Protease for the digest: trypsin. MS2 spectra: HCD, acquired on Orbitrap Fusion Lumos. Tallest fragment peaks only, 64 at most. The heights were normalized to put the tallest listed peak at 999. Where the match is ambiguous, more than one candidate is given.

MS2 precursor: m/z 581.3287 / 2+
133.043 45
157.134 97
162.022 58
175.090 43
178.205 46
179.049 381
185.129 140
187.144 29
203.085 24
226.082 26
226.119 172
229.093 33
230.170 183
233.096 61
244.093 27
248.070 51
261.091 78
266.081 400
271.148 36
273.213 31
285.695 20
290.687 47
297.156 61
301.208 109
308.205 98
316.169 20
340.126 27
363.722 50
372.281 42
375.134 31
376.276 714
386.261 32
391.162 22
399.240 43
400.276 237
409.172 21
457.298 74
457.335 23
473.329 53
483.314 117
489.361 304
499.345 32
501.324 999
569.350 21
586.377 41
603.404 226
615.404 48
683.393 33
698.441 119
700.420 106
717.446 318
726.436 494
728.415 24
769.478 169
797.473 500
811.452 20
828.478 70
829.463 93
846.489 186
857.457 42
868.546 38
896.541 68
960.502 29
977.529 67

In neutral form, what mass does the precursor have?
Mass (neutral) 1160.643 Da, computed as (m/z − 1.00728) × 2.

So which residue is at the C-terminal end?
Residue: lysine (K).

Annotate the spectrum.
{"y1+": 376.276, "y2+": 489.361, "y3+": 603.404, "y4+": 717.446, "y5+": 846.489, "y6+": 977.529, "b2+": 185.129, "b3+": 316.169, "y3-NH3+": 586.377, "y4-NH3+": 700.420, "y5-H2O+": 828.478, "y5-NH3+": 829.463, "y6-NH3+": 960.502, "a2+": 157.134, "internal MEN": 375.134, "intact tag": 230.170}

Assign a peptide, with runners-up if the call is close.
LAMENNIK(tmt)
Match confidence: almost certain, 99%

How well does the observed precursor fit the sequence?
The m/z calculates to 581.3286, so the error is +0.2 ppm.

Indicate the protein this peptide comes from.
Lipoamide acyltransferase component of branched-chain alpha-keto acid dehydrogenase complex, mitochondrial (Dbt, P53395), residues 180 to 187.

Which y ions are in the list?
y1, y2, y3, y4, y5 and y6.

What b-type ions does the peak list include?
b2 and b3.